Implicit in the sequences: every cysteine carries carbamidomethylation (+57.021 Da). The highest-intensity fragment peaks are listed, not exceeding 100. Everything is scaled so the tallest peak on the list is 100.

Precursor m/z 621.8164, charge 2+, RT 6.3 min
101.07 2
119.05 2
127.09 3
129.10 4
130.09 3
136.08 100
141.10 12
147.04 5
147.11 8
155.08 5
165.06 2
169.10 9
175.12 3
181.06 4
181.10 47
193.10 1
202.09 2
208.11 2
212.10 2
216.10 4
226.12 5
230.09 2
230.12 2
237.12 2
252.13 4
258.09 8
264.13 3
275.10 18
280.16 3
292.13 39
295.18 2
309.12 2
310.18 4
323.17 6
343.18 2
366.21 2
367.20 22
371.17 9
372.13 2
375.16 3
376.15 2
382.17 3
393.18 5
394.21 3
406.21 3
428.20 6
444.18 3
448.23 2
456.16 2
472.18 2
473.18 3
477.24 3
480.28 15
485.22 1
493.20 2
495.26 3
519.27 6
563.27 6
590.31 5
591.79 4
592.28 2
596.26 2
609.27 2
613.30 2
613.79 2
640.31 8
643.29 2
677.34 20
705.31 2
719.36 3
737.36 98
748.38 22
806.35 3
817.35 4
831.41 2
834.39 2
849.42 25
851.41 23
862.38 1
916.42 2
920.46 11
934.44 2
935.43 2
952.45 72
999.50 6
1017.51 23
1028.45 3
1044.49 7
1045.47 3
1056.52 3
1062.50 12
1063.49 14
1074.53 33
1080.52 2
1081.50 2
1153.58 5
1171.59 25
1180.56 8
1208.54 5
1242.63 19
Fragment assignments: 175.12 -> y1 | 448.23 -> y4 | 519.27 -> y5 | 590.31 -> y6 | 677.34 -> y7 | 748.38 -> y8 | 849.42 -> y9 | 920.46 -> y10 | 1017.51 -> y11 | 1074.53 -> y12 | 1171.59 -> y13 | 169.10 -> b2 | 226.12 -> b3 | 323.17 -> b4 | 495.26 -> b6 | 831.41 -> y9-H2O | 999.50 -> y11-H2O | 1056.52 -> y12-H2O | 1153.58 -> y13-H2O | 208.11 -> b3-H2O | 477.24 -> b6-H2O | 141.10 -> a2 | 295.18 -> a4 | 613.30 -> p-NH3++ | 1242.63 -> p | 252.13 -> int(PGP)
Leading candidate: APGPATASAAAAMR
ID confidence: 0.99
Modifications: none; Elemental formula: C51H87N17O17S; Monoisotopic mass: 1241.6187 Da; Precursor error: -0.3 ppm; Intensity explained: 28%; Bond coverage: 11 of 13; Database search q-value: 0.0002; Observed mass: 1241.618 Da; Order not fixed by the main ion series: A11-M13

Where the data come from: Protease: trypsin. Mass spectrometer used: Orbitrap Fusion Lumos.